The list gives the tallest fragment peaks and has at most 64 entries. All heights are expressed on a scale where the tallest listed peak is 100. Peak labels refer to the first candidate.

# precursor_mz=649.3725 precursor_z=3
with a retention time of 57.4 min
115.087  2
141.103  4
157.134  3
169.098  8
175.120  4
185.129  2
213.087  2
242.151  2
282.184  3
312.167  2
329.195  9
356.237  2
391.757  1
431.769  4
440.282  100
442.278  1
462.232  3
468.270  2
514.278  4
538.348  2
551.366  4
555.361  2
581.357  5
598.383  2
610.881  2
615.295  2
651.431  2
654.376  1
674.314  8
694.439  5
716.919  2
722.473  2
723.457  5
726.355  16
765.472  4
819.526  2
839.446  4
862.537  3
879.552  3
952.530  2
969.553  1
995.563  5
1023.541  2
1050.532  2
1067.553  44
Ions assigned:
- 175.120: y1
- 329.195: y3
- 598.383: y5
- 356.237: y6++
- 391.757: y7++
- 879.552: y8
- 440.282: y8++
- 610.881: y11++
- 716.919: y13++
- 514.278: b5
- 726.355: b7
- 839.446: b8
- 952.530: b9
- 1067.553: b10
- 312.167: y3-NH3
- 468.270: y4-NH3
- 581.357: y5-NH3
- 694.439: y6-NH3
- 765.472: y7-NH3
- 862.537: y8-NH3
- 431.769: y8-NH3++
- 1050.532: b10-NH3
- 115.087: a2
- 141.103: PA-CO internal
- 157.134: AI-CO internal
- 169.098: PA internal
- 185.129: AI internal
- 213.087: PD internal
- 282.184: PAI internal
- 551.366: PAILR internal
Putative peptide: AATNRPDIIDPAILRPGR (confidence 99%)
Molecular formula: C84H144N28O25; Monoisotopic mass: 1945.0857 Da; Precursor error: +5.1 ppm; Intensity explained: 86%; Cleavages seen: 10 of 17; Observed mass: 1945.096 Da

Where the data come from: The sample originates from Homo sapiens. Dissociation method: HCD.